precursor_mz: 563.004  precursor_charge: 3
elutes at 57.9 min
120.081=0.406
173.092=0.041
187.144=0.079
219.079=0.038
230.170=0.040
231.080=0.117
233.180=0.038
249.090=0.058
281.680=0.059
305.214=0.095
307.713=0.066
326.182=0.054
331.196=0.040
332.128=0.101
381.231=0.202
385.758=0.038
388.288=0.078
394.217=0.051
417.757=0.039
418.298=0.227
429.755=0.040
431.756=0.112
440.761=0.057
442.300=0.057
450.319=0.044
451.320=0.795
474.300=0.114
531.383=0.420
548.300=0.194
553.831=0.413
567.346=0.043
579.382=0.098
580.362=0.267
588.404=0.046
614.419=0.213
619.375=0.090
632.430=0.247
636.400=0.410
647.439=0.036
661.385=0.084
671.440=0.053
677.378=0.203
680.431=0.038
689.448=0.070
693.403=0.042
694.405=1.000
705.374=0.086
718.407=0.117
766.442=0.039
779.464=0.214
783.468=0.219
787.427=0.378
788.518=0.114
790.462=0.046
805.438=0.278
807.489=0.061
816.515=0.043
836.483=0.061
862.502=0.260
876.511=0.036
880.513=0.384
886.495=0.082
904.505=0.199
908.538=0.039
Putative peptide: [TMTpro]-LITM[Oxidation]TINEK[TMTpro]
Match confidence: high
Other possibilities: none
Mods: a TMTpro tag on the N-terminus, oxidation on M4 and a TMTpro tag on K9; Molecular formula: C62[13C]14H133N13[15N]4O22S; Calculated mass: 1685.9883 Da; Matched intensity: 49%; Organism: Mus musculus; Measured neutral mass: 1685.990 Da; Order not fixed by the main ion series: none
Matched peaks: 231.080 int. TM[Oxidation]-H2O; 249.090 int. TM[Oxidation]; 281.680 y2-H2O²⁺; 305.214 tag ion; 418.298 b1; 451.320 y1; 531.383 b2; 580.362 y2; 614.419 b3-H2O; 632.430 b3; 677.378 y3-NH3; 694.405 y3; 779.464 b4; 790.462 y4-NH3; 807.489 y4; 816.515 b5-CH4SO; 862.502 b5-H2O; 880.513 b5; 908.538 y5

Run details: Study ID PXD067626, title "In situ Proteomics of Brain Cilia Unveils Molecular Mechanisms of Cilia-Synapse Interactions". Sample source (organism): Mus musculus. Digestion protease: trypsin. Fragmentation technique: HCD.